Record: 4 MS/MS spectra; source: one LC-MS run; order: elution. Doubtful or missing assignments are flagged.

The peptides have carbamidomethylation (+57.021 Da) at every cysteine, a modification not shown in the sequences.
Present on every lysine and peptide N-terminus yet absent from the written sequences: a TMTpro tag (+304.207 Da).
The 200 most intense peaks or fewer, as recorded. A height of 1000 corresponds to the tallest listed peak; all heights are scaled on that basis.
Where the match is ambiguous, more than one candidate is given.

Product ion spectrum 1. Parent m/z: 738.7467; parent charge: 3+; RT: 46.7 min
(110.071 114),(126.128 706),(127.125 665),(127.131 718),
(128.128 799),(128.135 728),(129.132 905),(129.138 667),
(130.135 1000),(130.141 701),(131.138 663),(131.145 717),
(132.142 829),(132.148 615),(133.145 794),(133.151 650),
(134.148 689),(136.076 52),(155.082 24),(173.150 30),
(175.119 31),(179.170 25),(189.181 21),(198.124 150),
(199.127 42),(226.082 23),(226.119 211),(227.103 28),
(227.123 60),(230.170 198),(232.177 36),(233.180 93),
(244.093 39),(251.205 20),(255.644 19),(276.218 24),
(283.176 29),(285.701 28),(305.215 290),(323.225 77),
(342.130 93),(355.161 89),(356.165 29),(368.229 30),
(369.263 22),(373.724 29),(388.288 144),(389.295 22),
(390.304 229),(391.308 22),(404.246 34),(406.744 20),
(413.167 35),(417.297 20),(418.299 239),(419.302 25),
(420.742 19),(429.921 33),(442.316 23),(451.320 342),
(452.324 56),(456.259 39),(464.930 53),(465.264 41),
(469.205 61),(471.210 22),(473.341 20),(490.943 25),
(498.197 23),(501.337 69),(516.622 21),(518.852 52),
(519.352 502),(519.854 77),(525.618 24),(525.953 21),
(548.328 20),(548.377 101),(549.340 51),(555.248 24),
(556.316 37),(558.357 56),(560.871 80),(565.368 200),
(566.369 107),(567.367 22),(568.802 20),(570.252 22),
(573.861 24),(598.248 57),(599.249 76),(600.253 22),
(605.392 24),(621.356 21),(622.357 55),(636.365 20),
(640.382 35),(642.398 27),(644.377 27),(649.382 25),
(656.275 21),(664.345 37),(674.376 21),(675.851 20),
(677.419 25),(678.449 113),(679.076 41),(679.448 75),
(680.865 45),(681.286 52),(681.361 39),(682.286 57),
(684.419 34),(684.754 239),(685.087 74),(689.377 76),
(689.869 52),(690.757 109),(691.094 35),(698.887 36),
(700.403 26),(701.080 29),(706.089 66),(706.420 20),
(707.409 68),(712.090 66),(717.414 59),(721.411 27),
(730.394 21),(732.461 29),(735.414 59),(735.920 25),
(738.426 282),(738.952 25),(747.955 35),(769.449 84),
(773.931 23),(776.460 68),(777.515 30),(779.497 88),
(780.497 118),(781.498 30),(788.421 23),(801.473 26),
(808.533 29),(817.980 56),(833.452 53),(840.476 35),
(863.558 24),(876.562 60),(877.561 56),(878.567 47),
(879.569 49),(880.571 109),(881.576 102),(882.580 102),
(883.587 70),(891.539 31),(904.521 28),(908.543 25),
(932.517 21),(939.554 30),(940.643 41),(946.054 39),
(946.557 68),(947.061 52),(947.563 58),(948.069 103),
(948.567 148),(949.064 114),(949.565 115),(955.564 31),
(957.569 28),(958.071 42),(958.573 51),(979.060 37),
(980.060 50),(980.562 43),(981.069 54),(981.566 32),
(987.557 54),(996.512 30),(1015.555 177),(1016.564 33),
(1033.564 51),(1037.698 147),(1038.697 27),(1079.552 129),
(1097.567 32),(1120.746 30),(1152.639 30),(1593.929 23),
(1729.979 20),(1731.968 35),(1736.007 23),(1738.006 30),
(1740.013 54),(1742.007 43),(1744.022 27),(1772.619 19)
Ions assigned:
y1+	451.320
y2++	442.316
y3+	940.643
y4+	1037.698
y4++	519.352
b1+	418.299
b3+	622.357
b5+	833.452
b6+	996.512
y5-H3PO4++	560.871
y6-H3PO4++	642.398
y8-H3PO4++	747.955
y8-NH3++	788.421
y9-H3PO4++	776.460
b2-CH4SO+	501.337
b3-CH4SO+	558.357
b5-CH4SO+	769.449
b6-CH4SO+	932.517
b7-H3PO4+	1079.552
a1+	390.304
prec-H3PO4+++	706.089
prec-CH4SO+++	717.414
immonium Y	136.076
whole tag	305.215
reporter	126.128
reporter	127.125
reporter	127.131
reporter	128.128
reporter	128.135
reporter	129.132
reporter	129.138
reporter	130.135
reporter	130.141
reporter	131.138
reporter	131.145
reporter	132.142
reporter	132.148
reporter	133.145
reporter	133.151
reporter	134.148
a1+ isotope	391.308
b1+ isotope	419.302
y1+ isotope	452.324
y4++ isotope	519.854
prec-H3PO4+++ isotope	706.420
y4+ isotope	1038.697
Possible identities:
1. IM[Oxidation]GPNYT[Phospho]PGKK, probability 99%
Calculated mass: 2213.2101 Da | Cleavages seen: 8 of 10 | Organism: Homo sapiens | Precursor neutral mass: 2213.218 Da | Order taken from the database: M2-G3, P4-N5

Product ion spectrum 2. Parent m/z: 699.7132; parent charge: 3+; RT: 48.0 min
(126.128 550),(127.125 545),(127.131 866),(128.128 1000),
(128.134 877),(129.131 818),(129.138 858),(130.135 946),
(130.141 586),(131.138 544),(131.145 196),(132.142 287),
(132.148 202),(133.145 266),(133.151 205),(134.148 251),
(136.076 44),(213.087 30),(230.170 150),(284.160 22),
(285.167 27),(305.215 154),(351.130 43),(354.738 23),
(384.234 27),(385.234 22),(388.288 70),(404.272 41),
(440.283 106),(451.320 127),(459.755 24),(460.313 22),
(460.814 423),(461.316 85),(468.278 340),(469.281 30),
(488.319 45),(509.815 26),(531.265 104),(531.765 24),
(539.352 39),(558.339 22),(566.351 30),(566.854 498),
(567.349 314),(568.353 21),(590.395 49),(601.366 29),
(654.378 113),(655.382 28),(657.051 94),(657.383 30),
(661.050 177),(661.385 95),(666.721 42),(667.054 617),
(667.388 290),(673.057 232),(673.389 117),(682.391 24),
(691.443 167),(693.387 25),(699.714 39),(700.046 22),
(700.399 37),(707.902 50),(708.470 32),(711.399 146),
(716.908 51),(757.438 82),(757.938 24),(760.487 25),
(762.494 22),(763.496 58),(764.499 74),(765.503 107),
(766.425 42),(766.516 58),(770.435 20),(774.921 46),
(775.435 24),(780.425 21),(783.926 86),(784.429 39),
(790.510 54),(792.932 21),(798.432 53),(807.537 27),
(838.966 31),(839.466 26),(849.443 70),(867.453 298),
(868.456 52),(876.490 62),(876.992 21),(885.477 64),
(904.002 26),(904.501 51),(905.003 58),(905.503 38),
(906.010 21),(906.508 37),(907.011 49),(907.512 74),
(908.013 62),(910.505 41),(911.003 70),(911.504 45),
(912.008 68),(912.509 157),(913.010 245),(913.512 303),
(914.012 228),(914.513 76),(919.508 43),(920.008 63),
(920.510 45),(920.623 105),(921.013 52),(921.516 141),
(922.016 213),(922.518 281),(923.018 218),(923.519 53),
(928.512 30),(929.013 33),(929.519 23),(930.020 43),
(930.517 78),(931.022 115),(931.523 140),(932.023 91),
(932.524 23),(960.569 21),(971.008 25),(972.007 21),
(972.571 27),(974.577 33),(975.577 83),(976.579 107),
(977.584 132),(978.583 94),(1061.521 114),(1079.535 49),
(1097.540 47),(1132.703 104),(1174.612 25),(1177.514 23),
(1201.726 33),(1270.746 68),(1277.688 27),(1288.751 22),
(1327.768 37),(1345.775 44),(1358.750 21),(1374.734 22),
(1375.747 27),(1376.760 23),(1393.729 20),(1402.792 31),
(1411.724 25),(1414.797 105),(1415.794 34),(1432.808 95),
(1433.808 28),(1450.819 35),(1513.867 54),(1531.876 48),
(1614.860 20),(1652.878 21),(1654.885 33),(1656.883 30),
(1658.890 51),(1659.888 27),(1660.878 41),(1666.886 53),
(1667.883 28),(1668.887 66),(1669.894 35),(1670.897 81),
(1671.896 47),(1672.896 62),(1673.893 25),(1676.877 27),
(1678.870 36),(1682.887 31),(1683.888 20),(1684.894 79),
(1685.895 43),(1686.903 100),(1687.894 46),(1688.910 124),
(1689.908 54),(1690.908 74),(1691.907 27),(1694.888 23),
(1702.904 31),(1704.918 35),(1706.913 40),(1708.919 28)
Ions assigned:
y1+	451.320
y3+	708.470
y3++	354.738
y4+	807.537
y4++	404.272
y5+	920.623
y5++	460.814
y7+	1132.703
y7++	566.854
b1+	468.278
b3+	654.378
b4+	711.399
b5+	798.432
b8+	1177.514
y2-NH3+	590.395
y3-NH3+	691.443
y4-NH3+	790.510
y6-NH3++	509.815
y7-NH3++	558.339
y8-H3PO4+	1201.726
y8-H3PO4++	601.366
y9-H3PO4+	1288.751
y10-H3PO4+	1345.775
y11-H3PO4+	1432.808
y11-H3PO4++	716.908
y12-H3PO4+	1531.876
b4-H2O+	693.387
b5-H2O+	780.425
b6-H3PO4+	867.453
b8-H3PO4+	1079.535
b12-H3PO4++	774.921
a1+	440.283
a2+	539.352
a5+	770.435
prec-H3PO4+++	667.054
prec+++	699.714
internal PDLVTR	682.391
immonium Y	136.076
whole tag	305.215
reporter	126.128
reporter	127.125
reporter	127.131
reporter	128.128
reporter	128.134
reporter	129.131
reporter	129.138
reporter	130.135
reporter	130.141
reporter	131.138
reporter	131.145
reporter	132.142
reporter	132.148
reporter	133.145
reporter	133.151
reporter	134.148
y5++ isotope	461.316
b1+ isotope	469.281
b3+ isotope	655.382
prec-H3PO4+++ isotope	667.388
prec+++ isotope	700.046
b6-H3PO4+ isotope	868.456
y11-H3PO4+ isotope	1433.808
Possible identities:
1. YVSGSS[Phospho]PDLVTRK, probability 99%
Calculated mass: 2096.1164 Da | Cleavages seen: 9 of 12 | Organism: Homo sapiens | Precursor neutral mass: 2096.118 Da | Order taken from the database: V2-S3, P7-D8, T11-R12

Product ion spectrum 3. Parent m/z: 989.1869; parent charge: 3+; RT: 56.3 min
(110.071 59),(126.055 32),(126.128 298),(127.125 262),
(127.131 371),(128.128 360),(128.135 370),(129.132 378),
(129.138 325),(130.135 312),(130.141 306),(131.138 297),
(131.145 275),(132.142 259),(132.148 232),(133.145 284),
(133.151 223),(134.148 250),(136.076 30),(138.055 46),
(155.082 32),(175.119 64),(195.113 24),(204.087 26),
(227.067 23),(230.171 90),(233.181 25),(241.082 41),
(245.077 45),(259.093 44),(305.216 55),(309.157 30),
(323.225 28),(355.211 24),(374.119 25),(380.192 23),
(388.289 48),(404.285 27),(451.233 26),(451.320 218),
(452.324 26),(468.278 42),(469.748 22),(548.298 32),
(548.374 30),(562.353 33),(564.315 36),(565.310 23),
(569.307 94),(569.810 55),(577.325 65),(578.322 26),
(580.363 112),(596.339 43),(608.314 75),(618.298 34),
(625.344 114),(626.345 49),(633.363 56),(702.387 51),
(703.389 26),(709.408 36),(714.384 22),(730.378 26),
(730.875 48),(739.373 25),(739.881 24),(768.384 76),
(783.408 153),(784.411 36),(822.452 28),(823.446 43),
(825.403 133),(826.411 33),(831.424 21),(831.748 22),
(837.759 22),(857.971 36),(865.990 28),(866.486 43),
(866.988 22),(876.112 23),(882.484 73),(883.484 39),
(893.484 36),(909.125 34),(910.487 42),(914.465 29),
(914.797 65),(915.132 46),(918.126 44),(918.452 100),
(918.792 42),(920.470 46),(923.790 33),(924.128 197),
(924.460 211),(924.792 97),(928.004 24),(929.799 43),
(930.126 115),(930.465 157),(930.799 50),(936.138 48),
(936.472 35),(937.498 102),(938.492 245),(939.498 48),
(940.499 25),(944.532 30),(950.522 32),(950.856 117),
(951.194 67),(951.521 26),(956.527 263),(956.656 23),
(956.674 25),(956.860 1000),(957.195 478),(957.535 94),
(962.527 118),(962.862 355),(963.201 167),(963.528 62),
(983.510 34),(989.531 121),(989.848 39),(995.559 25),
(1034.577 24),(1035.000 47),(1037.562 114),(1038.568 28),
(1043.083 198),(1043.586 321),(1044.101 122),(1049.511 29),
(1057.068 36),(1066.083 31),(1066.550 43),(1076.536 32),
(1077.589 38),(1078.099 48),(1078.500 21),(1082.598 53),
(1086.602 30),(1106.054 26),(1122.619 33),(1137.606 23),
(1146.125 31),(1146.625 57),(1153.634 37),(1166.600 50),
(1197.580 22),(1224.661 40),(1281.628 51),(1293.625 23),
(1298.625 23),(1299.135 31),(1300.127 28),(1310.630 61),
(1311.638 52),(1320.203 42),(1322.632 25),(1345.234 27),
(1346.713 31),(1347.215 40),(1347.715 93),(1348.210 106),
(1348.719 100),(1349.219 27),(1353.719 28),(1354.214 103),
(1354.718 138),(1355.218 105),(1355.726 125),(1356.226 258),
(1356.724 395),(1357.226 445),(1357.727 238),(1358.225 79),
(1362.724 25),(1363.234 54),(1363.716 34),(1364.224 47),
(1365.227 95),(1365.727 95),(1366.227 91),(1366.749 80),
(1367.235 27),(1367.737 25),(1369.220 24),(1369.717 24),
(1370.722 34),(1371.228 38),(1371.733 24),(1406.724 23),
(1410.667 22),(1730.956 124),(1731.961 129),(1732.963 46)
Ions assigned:
y1+	175.119
y7+	625.344
y10+	882.484
y11+	995.559
y12+	1082.598
y13+	1153.634
y14+	1224.661
y16+	1366.749
y20+	1730.956
y20++	865.990
y23++	1043.083
b3+	577.325
b4+	714.384
b8++	618.298
y7-NH3+	608.314
y23-NH3++	1034.577
y24-H3PO4++	1077.589
y25-H3PO4++	1146.125
b5-H3PO4+	783.408
b8-H3PO4+	1137.606
b8-H3PO4++	569.307
b14-H3PO4++	822.452
b15-H3PO4++	857.971
b16-H3PO4++	893.484
b20-NH3++	1106.054
prec-H3PO4+++	956.527
prec-NH3+++	983.510
internal PGPG	309.157
internal PTR	355.211
internal PGPGA	380.192
internal PGPGAA	451.233
immonium H	110.071
whole tag	305.216
reporter	126.128
reporter	127.125
reporter	127.131
reporter	128.128
reporter	128.135
reporter	129.132
reporter	129.138
reporter	130.135
reporter	130.141
reporter	131.138
reporter	131.145
reporter	132.142
reporter	132.148
reporter	133.145
reporter	133.151
reporter	134.148
b8-H3PO4++ isotope	569.810
y7+ isotope	626.345
b5-H3PO4+ isotope	784.411
y20++ isotope	866.486
y20++ 2nd isotope	866.988
y10+ isotope	883.484
y23++ isotope	1043.586
y24-H3PO4++ isotope	1078.099
y25-H3PO4++ isotope	1146.625
y20+ isotope	1731.961
y20+ 2nd isotope	1732.963
Possible identities:
1. GSQHS[Phospho]PTRPPVAAAAASLGSLPGPGAAR, probability 90%
Calculated mass: 2964.5256 Da | Cleavages seen: 12 of 27 | Organism: Homo sapiens | Precursor neutral mass: 2964.539 Da | Order taken from the database: G1-Q3, P6-R8, P9-A12, G19-L21, P22-A27

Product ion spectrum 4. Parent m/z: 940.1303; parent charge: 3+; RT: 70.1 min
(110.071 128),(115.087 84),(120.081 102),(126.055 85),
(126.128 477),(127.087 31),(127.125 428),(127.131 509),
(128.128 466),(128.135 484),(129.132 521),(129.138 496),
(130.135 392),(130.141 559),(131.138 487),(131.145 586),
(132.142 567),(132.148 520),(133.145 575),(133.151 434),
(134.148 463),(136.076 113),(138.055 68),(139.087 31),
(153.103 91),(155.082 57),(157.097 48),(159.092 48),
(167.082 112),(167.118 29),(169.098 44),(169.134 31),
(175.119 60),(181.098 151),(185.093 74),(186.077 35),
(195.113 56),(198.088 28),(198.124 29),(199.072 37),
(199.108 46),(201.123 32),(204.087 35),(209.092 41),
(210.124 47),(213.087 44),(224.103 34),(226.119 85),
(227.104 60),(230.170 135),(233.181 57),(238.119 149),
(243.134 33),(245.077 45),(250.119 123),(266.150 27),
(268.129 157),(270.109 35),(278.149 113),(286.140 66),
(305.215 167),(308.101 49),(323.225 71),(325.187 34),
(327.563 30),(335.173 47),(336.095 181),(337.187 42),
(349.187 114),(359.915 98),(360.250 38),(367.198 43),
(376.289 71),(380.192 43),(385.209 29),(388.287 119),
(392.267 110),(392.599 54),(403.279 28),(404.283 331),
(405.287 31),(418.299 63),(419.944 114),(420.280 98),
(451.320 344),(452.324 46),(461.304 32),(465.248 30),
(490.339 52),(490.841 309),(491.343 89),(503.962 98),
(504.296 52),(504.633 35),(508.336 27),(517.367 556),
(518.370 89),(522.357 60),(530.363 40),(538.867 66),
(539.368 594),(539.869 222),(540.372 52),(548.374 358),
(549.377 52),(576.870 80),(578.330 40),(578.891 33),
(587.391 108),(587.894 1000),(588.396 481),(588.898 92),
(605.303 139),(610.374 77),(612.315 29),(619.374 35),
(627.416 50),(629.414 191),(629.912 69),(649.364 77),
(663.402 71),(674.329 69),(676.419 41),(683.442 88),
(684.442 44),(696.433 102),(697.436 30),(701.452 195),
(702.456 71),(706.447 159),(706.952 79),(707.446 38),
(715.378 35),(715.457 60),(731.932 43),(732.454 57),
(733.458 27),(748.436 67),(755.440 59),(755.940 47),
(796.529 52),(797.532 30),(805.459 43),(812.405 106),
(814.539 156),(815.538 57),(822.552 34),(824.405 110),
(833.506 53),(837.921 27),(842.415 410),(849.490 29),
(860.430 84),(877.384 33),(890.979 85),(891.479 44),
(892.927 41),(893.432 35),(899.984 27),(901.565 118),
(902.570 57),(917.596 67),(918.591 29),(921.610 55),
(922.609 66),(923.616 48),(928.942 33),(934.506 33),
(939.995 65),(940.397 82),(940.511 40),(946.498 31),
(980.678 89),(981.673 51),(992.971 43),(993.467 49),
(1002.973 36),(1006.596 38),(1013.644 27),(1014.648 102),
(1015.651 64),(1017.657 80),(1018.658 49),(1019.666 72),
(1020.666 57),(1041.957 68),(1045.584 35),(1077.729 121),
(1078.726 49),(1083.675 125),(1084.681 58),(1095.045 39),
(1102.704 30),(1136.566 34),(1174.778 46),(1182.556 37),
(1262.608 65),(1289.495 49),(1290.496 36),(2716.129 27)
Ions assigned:
y1+	451.320
y2+	548.374
y3+	663.402
y5+	833.506
y7+	1045.584
b1+	465.248
b2+	578.330
b3+	649.364
b4+	748.436
b5+	805.459
b6+	934.506
y2-H2O+	530.363
b10-H3PO4+	1262.608
immonium W	159.092
whole tag	305.215
reporter	126.128
reporter	127.125
reporter	127.131
reporter	128.128
reporter	128.135
reporter	129.132
reporter	129.138
reporter	130.135
reporter	130.141
reporter	131.138
reporter	131.145
reporter	132.142
reporter	132.148
reporter	133.145
reporter	133.151
reporter	134.148
y1+ isotope	452.324
y2+ isotope	549.377
Possible identities:
1. CIAVGES[Phospho]DGSIWNPDGIDPK, probability 65%
2. CIAVGESDGS[Phospho]IWNPDGIDPK, probability 25%
Precursor neutral mass: 2817.369 Da

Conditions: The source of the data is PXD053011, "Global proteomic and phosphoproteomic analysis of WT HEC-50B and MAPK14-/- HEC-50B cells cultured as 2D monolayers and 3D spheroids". In terms of species, the sample is from Homo sapiens. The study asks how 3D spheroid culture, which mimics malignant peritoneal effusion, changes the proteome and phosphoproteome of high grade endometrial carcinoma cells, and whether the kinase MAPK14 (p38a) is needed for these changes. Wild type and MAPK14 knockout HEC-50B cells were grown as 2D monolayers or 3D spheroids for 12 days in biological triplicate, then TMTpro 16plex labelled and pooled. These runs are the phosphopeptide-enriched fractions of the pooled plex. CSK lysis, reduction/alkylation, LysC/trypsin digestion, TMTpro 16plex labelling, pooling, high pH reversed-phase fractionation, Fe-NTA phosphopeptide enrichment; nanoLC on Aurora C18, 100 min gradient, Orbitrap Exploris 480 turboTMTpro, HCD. Recorded for this sample: strain: HEC-50B; material: cells; time: 12 days culture; extract: phosphopeptides (Fe-NTA enrichment); mixed conditions: wild type and MAPK14 knockout, 2D monolayer and 3D spheroid; fraction: 3. enzyme=trypsin. How were the spectra acquired? On Orbitrap Exploris 480, using HCD.